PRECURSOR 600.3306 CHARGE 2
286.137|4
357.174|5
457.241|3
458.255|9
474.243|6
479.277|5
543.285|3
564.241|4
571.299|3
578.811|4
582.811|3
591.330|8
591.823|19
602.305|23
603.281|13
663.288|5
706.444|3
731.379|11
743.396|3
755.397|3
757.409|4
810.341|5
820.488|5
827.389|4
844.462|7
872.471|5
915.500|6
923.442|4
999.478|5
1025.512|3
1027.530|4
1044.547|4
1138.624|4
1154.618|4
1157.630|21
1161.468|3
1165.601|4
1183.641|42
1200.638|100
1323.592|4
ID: [Carbamidomethyl]-QGHNSVFLIK
How sure: very weak
Other candidates: -
Precursor neutral mass: 1198.647 Da
Fragment annotation:
479.277,y8 2+
591.330,precursor-H2O 2+
591.823,precursor-NH3 2+
663.288,b6-NH3
706.444,y6
810.341,b7-NH3
820.488,y7
827.389,b7
923.442,b8-NH3

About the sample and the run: The sample originates from Homo sapiens. The peptides come from proteins digested with trypsin. Which instrument? maXis.